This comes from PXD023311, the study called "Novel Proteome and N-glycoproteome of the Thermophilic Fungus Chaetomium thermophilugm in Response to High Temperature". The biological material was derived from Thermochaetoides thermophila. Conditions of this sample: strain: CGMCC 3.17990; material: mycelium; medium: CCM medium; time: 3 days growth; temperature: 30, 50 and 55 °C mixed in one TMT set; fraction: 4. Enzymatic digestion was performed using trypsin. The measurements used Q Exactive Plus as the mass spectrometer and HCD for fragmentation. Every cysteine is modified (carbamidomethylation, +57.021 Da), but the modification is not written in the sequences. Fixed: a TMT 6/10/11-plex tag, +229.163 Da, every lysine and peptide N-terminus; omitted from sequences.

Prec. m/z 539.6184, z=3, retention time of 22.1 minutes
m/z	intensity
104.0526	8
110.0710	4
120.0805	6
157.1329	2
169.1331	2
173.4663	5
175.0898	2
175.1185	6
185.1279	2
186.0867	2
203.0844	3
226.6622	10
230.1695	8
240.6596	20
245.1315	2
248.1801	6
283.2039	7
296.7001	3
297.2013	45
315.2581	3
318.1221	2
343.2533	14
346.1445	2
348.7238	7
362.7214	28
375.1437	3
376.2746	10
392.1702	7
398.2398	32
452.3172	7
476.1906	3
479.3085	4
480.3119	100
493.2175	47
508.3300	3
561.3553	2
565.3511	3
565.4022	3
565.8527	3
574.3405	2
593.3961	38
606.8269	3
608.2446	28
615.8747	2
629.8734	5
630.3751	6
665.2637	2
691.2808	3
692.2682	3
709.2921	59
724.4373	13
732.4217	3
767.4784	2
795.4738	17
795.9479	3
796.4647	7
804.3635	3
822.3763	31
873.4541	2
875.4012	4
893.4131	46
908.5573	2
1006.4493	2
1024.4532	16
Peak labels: 175.1185: y1 +R, 392.1702: y3 +GC, 493.2175: y4 +T, 608.2446: y5 +D, 709.2921: y6 +T, 822.3763: y7 +L, 893.4131: y8 +A, 1024.4532: y9 +M, 343.2533: b1 +L, 480.3119: b2 +H, 240.6596: b2^2+, 593.3961: b3 +L, 297.2013: b3^2+, 724.4373: b4 +M, 362.7214: b4^2+, 795.4738: b5 +A, 398.2398: b5^2+, 908.5573: b6 +L, 318.1221: y2-NH3, 375.1437: y3-NH3, 476.1906: y4-NH3, 691.2808: y6-H2O, 692.2682: y6-NH3, 346.1445: y6-H2O^2+, 804.3635: y7-H2O, 875.4012: y8-H2O, 1006.4493: y9-H2O, 315.2581: a1, 452.3172: a2, 565.4022: a3, 767.4784: a5, 157.1329: internal-AL-CO, 175.0898: internal-MA-CO, 185.1279: internal-AL, 203.0844: internal-MA, 245.1315: internal-LM, 104.0526: immonium M, 110.0710: immonium H, 230.1695: tag ion
Candidate: LHLMALTDTGCR
Posterior probability: 99%
Calculated mass: 1615.8377 Da
Precursor error: -2.7 ppm
Intensity explained: 85%
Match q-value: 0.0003
Source protein: Nucleoporin NUP170 (NUP170, G0S7B6)
Species: Chaetomium thermophilum
Order not shown by the fragments: G10-C11